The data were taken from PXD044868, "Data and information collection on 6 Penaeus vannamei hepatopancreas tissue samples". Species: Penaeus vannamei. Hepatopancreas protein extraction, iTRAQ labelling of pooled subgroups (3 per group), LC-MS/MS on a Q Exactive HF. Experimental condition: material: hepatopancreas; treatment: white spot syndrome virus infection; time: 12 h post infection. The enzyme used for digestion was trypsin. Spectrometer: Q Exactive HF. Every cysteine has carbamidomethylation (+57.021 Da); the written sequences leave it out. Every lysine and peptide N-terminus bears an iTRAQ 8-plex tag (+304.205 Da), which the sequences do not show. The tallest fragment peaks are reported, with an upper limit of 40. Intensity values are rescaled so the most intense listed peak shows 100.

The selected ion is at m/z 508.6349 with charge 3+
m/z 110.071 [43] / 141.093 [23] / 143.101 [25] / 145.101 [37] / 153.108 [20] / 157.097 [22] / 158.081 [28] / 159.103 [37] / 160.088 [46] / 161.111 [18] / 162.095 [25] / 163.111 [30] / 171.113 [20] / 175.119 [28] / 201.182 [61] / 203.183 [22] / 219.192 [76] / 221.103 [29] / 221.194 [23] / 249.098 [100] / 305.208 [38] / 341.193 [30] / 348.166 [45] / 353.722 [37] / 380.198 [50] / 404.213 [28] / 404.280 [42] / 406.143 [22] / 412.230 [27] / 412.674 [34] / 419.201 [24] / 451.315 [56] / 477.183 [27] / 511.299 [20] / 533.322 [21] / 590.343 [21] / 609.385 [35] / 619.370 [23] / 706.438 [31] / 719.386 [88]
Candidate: VEGEVPTGK (0.99)
Modifications: only the fixed ones; Molecular formula: C53[13C]14H114N16[15N]2O21; Monoisotopic mass: 1522.8816 Da; Error: +0.8 ppm; Explained intensity: 23%; Bonds covered: 7 of 8; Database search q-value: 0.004; Precursor neutral mass: 1522.883 Da; Order not shown by the fragments: T7-G8
Ion assignments: {"353.72": "y4++", "404.28": "b1", "451.32": "y1", "533.32": "b2", "590.34": "b3", "609.39": "y3", "706.44": "y4", "719.39": "b4"}